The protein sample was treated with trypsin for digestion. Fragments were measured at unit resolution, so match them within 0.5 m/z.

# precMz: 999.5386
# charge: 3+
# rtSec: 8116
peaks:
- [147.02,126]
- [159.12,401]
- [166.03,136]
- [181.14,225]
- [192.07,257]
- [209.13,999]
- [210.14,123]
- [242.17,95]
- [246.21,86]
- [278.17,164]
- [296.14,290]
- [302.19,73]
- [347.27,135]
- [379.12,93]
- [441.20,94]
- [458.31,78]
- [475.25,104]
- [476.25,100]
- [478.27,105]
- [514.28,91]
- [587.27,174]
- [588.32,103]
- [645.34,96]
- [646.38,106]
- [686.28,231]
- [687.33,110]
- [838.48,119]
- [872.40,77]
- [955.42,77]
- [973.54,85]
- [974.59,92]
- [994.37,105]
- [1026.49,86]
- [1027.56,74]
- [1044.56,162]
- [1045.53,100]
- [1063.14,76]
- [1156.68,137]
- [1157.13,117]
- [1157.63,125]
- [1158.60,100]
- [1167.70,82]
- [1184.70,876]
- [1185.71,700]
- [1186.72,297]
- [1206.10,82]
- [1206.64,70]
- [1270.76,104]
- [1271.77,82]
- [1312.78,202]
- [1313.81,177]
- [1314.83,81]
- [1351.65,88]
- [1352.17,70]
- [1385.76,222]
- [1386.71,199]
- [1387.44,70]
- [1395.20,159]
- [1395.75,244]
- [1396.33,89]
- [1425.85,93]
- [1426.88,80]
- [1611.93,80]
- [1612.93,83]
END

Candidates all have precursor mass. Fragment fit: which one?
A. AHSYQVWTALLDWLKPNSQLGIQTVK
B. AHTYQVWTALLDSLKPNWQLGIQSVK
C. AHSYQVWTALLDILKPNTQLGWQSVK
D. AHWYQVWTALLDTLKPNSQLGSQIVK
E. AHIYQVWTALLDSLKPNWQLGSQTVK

AHSYQVWTALLDWLKPNSQLGIQTVK, listed as A. Count of matched b and y ions: 25 for A, 8 for B, 19 for C, 8 for D and 9 for E.

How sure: 99%
Annotated peaks: 147.02 [y(1)+] | 159.12 [imm W] | 181.14 [a(2)+] | 209.13 [b(2)+] | 246.21 [y(2)+] | 278.17 [b(3)-H2O+] | 296.14 [b(3)+] | 347.27 [y(3)+] | 441.20 [b(4)-H2O+] | 458.31 [y(4)-NH3+] | 475.25 [y(4)+] | 587.27 [b(5)+] | 645.34 [y(6)+] | 686.28 [b(6)+] | 687.33 [b(6)+ 13C] | 872.40 [b(7)+] | 973.54 [y(9)+ or b(8)+] | 1026.49 [b(9)-H2O+] | 1044.56 [b(9)+] | 1045.53 [b(9)+ 13C] | 1063.14 [y(19)++] | 1167.70 [y(11)-NH3+ or b(20)-H2O++] | 1184.70 [y(11)+] | 1185.71 [y(11)+ 13C] | 1206.10 [y(21)++] | 1270.76 [b(11)+] | 1271.77 [b(11)+ 13C] | 1312.78 [y(12)+] | 1313.81 [y(12)+ 13C] | 1351.65 [y(23)++] | 1385.76 [b(12)+] | 1386.71 [b(12)+ 13C] | 1395.20 [y(24)++] | 1425.85 [y(13)+] | 1426.88 [y(13)+ 13C] | 1611.93 [y(14)+] | 1612.93 [y(14)+ 13C]